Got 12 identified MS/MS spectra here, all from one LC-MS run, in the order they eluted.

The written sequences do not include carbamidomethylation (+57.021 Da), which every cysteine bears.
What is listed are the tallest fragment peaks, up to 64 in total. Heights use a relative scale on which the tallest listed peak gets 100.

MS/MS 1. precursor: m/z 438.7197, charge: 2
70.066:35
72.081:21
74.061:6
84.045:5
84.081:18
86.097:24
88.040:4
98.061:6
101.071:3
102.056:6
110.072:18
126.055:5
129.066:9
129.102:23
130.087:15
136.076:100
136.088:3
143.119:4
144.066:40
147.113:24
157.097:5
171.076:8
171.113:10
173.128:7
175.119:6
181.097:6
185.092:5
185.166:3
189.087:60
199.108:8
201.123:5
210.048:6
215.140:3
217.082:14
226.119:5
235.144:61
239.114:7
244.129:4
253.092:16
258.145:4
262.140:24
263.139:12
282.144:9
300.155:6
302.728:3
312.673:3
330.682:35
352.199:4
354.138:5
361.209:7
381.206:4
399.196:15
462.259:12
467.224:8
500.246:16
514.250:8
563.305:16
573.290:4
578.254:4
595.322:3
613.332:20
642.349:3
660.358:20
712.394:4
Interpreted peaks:
mz,ion
147.113,y1
262.140,y2
361.209,y3
462.259,y4
563.305,y5
660.358,y6
330.682,y6++
381.206,y7++
217.082,b2
129.102,y1-H2O
130.087,y1-NH3
244.129,y2-H2O
642.349,y6-H2O
88.040,a1
189.087,a2
282.144,int. TPT-H2O
300.155,int. TPT
514.250,int. PTTVD
70.066,immonium P
72.081,immonium V
74.061,immonium T
84.081,immonium K-NH3
Putative peptide: DTPTTVDK
Probability correct: 99%
Mods: none | Matched intensity: 43% | Source protein: ABC transporter domain-containing protein (abcf-3, Q20306) | Residues the ladder does not order: none

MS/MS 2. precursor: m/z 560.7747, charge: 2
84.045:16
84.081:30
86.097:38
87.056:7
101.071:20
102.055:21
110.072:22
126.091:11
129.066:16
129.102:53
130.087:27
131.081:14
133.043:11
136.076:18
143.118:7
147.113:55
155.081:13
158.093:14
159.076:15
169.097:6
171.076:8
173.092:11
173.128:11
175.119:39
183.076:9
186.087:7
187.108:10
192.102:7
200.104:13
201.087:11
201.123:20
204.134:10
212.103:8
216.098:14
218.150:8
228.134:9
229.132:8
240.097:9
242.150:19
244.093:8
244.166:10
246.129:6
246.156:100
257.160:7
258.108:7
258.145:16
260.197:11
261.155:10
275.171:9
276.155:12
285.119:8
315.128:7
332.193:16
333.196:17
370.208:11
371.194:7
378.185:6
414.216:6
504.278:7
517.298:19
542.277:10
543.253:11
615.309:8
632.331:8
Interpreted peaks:
mz,ion
147.113,y1
204.134,y2
332.193,y3
504.278,y5
632.331,y6
216.098,b2
129.102,y1-H2O
130.087,y1-NH3
187.108,y2-NH3
615.309,y6-NH3
84.045,immonium Q-NH3
84.081,immonium K-NH3
86.097,immonium L/I
87.056,immonium N
101.071,immonium Q
133.043,immonium C(cam)
Putative peptide: TNCIQTAQGK
Probability correct: 99%
Mods: only the fixed ones | Matched intensity: 34% | Source protein: Major facilitator superfamily (MFS) profile domain-containing protein (C46C2.2, Q18655) | Residues the ladder does not order: T1-N2, C3-I4, T6-A7

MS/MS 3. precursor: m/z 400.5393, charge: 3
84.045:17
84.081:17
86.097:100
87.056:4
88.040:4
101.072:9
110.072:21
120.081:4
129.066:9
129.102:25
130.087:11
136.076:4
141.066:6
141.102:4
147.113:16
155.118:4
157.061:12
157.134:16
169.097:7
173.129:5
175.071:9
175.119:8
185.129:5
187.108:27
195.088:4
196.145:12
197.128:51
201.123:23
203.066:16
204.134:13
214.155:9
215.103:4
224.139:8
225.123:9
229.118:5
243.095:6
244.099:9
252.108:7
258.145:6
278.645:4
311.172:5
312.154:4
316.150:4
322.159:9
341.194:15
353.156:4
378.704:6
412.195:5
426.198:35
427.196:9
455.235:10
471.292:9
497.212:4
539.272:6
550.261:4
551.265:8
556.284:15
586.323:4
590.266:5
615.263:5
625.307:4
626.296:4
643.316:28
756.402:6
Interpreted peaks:
mz,ion
147.113,y1
204.134,y2
341.194,y3
455.235,y4
556.284,y5
278.645,y5++
643.316,y6
322.159,y6++
756.402,y7
378.704,y7++
129.102,y1-H2O
130.087,y1-NH3
187.108,y2-NH3
625.307,y6-H2O
626.296,y6-NH3
224.139,b2-H2O
225.123,b2-NH3
311.172,b3-H2O
312.154,b3-NH3
426.198,b4-H2O
101.072,a1
214.155,a2
173.129,int. LS-CO
175.071,int. SD-CO
195.088,int. HG
201.123,int. LS
203.066,int. SD
229.118,int. DL
252.108,int. NH
316.150,int. LSD
353.156,int. TNH
84.045,immonium Q-NH3
84.081,immonium K-NH3
86.097,immonium L/I
87.056,immonium N
88.040,immonium D
110.072,immonium H
Putative peptide: QLSDLSTNHGK
Probability correct: 99%
Mods: none | Matched intensity: 69% | Source protein: Nuclear Pore complex Protein (npp-9, Q86G90) | Residues the ladder does not order: Q1-D4

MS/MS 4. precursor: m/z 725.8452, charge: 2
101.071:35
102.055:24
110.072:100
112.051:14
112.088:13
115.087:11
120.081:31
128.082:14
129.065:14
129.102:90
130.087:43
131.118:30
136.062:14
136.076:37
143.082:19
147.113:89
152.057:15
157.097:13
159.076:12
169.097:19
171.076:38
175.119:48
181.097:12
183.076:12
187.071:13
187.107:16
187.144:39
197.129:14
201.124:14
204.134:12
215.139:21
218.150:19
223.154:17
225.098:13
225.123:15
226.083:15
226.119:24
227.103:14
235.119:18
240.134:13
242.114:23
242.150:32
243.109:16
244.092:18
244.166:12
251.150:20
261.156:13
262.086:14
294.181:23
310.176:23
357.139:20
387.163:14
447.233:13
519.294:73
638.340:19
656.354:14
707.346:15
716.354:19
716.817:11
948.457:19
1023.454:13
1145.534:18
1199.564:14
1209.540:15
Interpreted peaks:
mz,ion
147.113,y1
294.181,y2
519.294,y4
656.354,y5
948.457,y7
1209.540,y9
242.150,b2
129.102,y1-H2O
130.087,y1-NH3
1145.534,y9-CH4SO
225.123,b2-NH3
101.071,immonium Q
102.055,immonium E
110.072,immonium H
120.081,immonium F
136.076,immonium Y
Putative peptide: IQNM(ox)YEHPQFK
Probability correct: 99%
Mods: oxidation on M4 | Matched intensity: 44% | Source protein: ABC transporter, class E (abce-1, Q9U2K8) | Residues the ladder does not order: I1-Q2, N3-M4, Y5-E6, P8-Q9

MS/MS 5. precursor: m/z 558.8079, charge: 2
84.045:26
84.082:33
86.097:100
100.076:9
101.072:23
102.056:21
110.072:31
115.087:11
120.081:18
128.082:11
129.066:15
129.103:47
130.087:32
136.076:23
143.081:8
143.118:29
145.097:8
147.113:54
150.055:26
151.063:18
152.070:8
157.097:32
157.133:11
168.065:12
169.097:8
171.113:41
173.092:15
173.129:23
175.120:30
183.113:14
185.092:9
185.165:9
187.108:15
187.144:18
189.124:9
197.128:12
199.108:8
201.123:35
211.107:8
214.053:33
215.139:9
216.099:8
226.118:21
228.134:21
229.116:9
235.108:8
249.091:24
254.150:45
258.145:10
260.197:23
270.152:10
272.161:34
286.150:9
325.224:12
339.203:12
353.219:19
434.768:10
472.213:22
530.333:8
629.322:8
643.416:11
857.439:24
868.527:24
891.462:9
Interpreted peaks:
mz,ion
147.113,y1
260.197,y2
530.333,y5
643.416,y6
868.527,y8
434.768,y8++
249.091,b2
129.103,y1-H2O
130.087,y1-NH3
185.092,b2-CH4SO
339.203,int. PQL
84.045,immonium Q-NH3
84.082,immonium K-NH3
86.097,immonium L/I
101.072,immonium Q
Putative peptide: TM(ox)PQLAAQLK
Probability correct: 99%
Mods: oxidation on M2 | Matched intensity: 34% | Source protein: ATP-dependent 6-phosphofructokinase 1 (pfk-1.1, Q9TZL8) | Residues the ladder does not order: T1-M2, P3-Q4, A6-Q8

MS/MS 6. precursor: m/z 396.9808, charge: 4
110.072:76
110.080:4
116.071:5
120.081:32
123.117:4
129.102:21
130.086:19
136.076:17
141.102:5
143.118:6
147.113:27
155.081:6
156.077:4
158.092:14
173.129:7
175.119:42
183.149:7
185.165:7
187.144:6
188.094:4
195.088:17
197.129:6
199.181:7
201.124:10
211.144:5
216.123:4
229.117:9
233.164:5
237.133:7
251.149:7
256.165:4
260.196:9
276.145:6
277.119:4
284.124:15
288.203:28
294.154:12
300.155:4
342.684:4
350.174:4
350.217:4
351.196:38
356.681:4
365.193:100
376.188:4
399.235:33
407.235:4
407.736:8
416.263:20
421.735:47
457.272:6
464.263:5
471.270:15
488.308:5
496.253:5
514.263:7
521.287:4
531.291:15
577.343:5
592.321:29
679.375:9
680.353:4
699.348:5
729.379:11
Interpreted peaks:
mz,ion
175.119,y1
288.203,y2
416.263,y3
531.291,y4
195.088,b2
294.154,b3
521.287,b5
592.321,b6
729.379,b7
365.193,b7++
421.735,b8++
471.270,b9++
158.092,y1-NH3
399.235,y3-NH3
514.263,y4-NH3
276.145,b3-H2O
356.681,b7-NH3++
201.124,int. LD-CO
229.117,int. LD
251.149,int. HL
350.217,int. HLV
110.072,immonium H
Putative peptide: HGVLNAHLVLDQLR
Probability correct: 99%
Mods: none | Matched intensity: 59% | Source protein: Non-muscle myosin heavy chain II (nmy-2, Q22869) | Residues the ladder does not order: H1-G2, L4-N5

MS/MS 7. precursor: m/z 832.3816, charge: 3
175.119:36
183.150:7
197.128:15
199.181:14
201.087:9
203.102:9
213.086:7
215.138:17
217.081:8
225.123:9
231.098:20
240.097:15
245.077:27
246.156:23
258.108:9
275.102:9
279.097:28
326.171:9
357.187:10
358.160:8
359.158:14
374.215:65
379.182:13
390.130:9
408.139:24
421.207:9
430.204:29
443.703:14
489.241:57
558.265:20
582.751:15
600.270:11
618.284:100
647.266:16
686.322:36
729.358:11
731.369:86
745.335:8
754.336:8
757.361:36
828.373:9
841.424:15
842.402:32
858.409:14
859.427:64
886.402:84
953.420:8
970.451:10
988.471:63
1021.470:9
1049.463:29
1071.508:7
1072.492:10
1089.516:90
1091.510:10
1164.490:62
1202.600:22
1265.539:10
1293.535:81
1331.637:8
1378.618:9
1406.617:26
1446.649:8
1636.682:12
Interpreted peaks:
mz,ion
175.119,y1
246.156,y2
374.215,y3
489.241,y4
618.284,y5
731.369,y6
859.427,y7
988.471,y8
1089.516,y9
1202.600,y10
1331.637,y11
430.204,b4
558.265,b5
686.322,b6
757.361,b7
379.182,b7++
886.402,b8
443.703,b8++
1049.463,b9
1164.490,b10
582.751,b10++
1293.535,b11
647.266,b11++
1406.617,b12
754.336,b13++
357.187,y3-NH3
600.270,y5-H2O
841.424,y7-H2O
842.402,y7-NH3
421.207,y7-H2O++
970.451,y8-H2O
1071.508,y9-H2O
1072.492,y9-NH3
745.335,b13-H2O++
729.358,a7
858.409,a8
1021.470,a9
1265.539,a11
1378.618,a12
197.128,int. LT-H2O
201.087,int. AE
203.102,int. TE-CO
213.086,int. TE-H2O
215.138,int. LT
217.081,int. DE-CO
231.098,int. TE
240.097,int. EQ-H2O
245.077,int. DE
258.108,int. EQ
279.097,int. YD
358.160,int. DEL
359.158,int. TEQ
390.130,int. EYD-H2O
408.139,int. EYD
Putative peptide: SRADQQAEYDELTEQLEDQAR
Probability correct: 99%
Mods: none | Matched intensity: 94% | Source protein: Myosin-2 (myo-2, P12845) | Residues the ladder does not order: S1-D4

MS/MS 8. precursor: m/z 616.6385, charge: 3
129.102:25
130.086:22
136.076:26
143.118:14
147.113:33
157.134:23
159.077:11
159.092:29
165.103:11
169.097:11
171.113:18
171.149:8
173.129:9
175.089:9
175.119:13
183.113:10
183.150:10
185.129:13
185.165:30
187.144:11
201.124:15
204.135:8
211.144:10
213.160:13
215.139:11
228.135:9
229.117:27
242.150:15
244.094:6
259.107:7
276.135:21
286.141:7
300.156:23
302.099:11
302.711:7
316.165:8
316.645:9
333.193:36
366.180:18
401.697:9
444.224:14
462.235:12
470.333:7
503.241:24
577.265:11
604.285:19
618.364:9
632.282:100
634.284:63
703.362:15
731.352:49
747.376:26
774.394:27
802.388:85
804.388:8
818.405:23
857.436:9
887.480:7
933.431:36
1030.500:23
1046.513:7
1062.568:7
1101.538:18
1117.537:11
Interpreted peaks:
mz,ion
147.113,y1
333.193,y2
462.235,y3
577.265,y4
634.284,y5
818.405,y7
933.431,y8
1046.513,y9
503.241,b4
632.282,b5
316.645,b5++
731.352,b6
366.180,b6++
802.388,b7
401.697,b7++
1030.500,b9
1101.538,b10
129.102,y1-H2O
130.086,y1-NH3
316.165,y2-NH3
444.224,y3-H2O
604.285,a5
774.394,a7
143.118,int. VA-CO
157.134,int. AI-CO
171.113,int. VA
185.129,int. AI
201.124,int. EV-CO
229.117,int. EV
242.150,int. ALG
286.141,int. LGD
300.156,int. EVA
302.099,int. GDE
159.092,immonium W
Putative peptide: RMSQEVAIDALGDEWK
Probability correct: 99%
Mods: none | Matched intensity: 71% | Source protein: Small ribosomal subunit protein eS6 (rps-6, Q9NEN6) | Residues the ladder does not order: R1-Q4

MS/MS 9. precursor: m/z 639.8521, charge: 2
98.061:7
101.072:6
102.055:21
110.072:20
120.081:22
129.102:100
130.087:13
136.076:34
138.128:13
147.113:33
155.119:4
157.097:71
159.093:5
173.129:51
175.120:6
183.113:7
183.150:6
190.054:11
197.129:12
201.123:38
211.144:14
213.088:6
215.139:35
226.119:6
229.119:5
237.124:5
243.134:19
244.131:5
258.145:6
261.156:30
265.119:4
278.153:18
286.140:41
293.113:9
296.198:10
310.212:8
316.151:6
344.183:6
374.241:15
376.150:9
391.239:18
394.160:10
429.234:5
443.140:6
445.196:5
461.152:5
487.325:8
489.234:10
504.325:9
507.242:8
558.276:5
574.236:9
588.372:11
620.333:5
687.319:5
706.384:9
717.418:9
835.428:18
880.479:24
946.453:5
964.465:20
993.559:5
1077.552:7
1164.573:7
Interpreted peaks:
mz,ion
147.113,y1
261.156,y2
374.241,y3
487.325,y4
588.372,y5
717.418,y6
880.479,y7
993.559,y8
157.097,b2
286.140,b3
130.087,y1-NH3
244.131,y2-NH3
129.102,a2
258.145,a3
197.129,int. TL-H2O
215.139,int. TL
229.119,int. VE
243.134,int. EI
265.119,int. YE-CO
293.113,int. YE
344.183,int. ETL
376.150,int. YET-H2O
394.160,int. YET
507.242,int. IYET
102.055,immonium E
136.076,immonium Y
Putative peptide: GVEIYETLINK
Probability correct: 99%
Mods: none | Matched intensity: 57% | Source protein: N-acyl-aliphatic-L-amino acid amidohydrolase (C06A6.4, Q5WRS4) | Residues the ladder does not order: G1-V2
Probable co-eluting peptide: LSIEESDILMK (2+), giving b2 201.123, y2 278.153, y3 391.239, y4 504.325, y6 706.384, y7 835.428, y8 964.465, y9 1077.552

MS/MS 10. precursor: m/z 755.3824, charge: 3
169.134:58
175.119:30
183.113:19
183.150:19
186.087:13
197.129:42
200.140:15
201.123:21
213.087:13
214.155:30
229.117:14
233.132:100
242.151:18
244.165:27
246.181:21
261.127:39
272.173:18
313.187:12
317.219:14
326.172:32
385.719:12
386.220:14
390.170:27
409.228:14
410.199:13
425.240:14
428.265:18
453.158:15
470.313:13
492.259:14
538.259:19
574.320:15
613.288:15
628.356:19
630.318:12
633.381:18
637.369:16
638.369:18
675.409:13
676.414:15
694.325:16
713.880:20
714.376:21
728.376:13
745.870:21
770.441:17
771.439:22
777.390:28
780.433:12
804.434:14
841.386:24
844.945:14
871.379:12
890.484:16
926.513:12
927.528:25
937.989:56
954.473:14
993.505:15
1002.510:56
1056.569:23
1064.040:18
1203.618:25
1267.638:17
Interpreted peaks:
mz,ion
246.181,y2
317.219,y3
574.320,y5
804.434,y7
780.433,y14++
937.989,y17++
1002.510,y18++
261.127,b2
390.170,b3
993.505,y18-H2O++
197.129,b2-CH4SO
326.172,b3-CH4SO
233.132,a2
Putative peptide: M(ox)LEGEETRVGLTQMVEQAVK
Probability correct: 90%
Mods: oxidation on M1 | Matched intensity: 32% | Source protein: Intermediate filament protein ifb-1 (ifb-1, Q19289) | Residues the ladder does not order: M1-L2, G4-E6, T7-Q13, M14-V15, E16-Q17, V19-K20

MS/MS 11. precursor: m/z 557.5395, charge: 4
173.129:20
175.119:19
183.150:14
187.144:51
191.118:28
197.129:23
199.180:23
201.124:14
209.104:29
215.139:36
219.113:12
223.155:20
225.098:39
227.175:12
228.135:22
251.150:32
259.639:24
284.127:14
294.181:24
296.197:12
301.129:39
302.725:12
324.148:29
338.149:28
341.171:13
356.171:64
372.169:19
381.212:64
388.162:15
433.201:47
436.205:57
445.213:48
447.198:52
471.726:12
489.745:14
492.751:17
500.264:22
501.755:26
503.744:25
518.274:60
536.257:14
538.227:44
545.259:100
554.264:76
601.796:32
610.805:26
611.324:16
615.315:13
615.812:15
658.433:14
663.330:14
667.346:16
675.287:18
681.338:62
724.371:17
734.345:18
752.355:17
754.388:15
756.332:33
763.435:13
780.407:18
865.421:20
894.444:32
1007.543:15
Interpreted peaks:
mz,ion
294.181,y2
381.212,y3
518.274,y4
259.639,y4++
681.338,y5
341.171,y5++
780.407,y6
894.444,y7
1007.543,y8
219.113,b2
356.171,b3
756.332,b7
447.198,b8++
503.744,b9++
554.264,b10++
610.805,b11++
667.346,b12++
724.371,b13++
500.264,y4-H2O
663.330,y5-H2O
545.259,b10-H2O++
601.796,b11-H2O++
191.118,a2
187.144,int. LT-CO
197.129,int. LT-H2O
199.180,int. LL-CO
209.104,int. AH
215.139,int. LT
223.155,int. HI-CO
225.098,int. HS
227.175,int. LL
228.135,int. LN
251.150,int. HI
301.129,int. YH
372.169,int. HSF
388.162,int. YHS
Putative peptide: FAHIDGDHLTLLNVYHSFK
Probability correct: 99%
Mods: none | Matched intensity: 66% | Source protein: Pre-mRNA-splicing factor ATP-dependent RNA helicase ddx-15 (ddx-15, Q20875) | Residues the ladder does not order: F1-A2, I4-D7, F18-K19

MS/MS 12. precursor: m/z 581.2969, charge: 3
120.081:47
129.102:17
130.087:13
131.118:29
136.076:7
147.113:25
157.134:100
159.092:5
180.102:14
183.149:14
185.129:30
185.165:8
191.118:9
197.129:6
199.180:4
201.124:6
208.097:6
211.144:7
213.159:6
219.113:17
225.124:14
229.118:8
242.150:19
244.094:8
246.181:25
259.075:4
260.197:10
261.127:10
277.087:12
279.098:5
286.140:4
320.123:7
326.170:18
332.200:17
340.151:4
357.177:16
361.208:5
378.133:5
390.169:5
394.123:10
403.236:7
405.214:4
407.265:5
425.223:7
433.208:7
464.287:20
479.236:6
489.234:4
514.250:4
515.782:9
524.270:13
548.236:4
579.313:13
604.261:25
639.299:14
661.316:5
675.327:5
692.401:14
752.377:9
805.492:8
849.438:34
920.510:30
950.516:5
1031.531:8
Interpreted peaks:
mz,ion
147.113,y1
246.181,y2
361.208,y3
524.270,y4
639.299,y5
752.377,y6
849.438,y7
425.223,y7++
185.129,b2
332.200,b3
403.236,b4
129.102,y1-H2O
130.087,y1-NH3
661.316,y11-H2O++
157.134,a2
183.149,int. PL-CO
191.118,int. FA-CO
201.124,int. LD-CO
211.144,int. PL
219.113,int. FA
229.118,int. LD
259.075,int. M(ox)E-H2O
261.127,int. LM(ox)
277.087,int. M(ox)E
279.098,int. DY
326.170,int. PLD
378.133,int. M(ox)ET
390.169,int. LM(ox)E
394.123,int. DYD
479.236,int. FALM(ox)
489.234,int. PLDY
604.261,int. PLDYD
120.081,immonium F
136.076,immonium Y
Putative peptide: AIFALM(ox)ETPLDYDVK
Probability correct: 99%
Mods: oxidation on M6 | Matched intensity: 65% | Source protein: Annexin (nex-1, G5EEA8) | Residues the ladder does not order: A1-I2, L5-T8
Probable co-eluting peptide: LQDILDGFIK (2+), giving b2 242.150, y2 260.197, b3 357.177, y3 407.265, y4 464.287, y5 579.313, y6 692.401, y8 920.510

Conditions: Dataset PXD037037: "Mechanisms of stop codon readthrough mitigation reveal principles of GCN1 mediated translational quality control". Species in the dataset: Caenorhabditis elegans and Homo sapiens. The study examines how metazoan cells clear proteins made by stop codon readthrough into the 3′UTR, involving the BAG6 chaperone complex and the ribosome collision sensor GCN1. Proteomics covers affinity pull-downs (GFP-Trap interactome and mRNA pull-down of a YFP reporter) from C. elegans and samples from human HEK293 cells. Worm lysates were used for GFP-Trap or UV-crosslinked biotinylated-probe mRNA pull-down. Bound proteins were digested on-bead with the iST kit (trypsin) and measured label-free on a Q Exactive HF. For digestion, trypsin was used. Note that the data were acquired on Q Exactive HF with HCD fragmentation.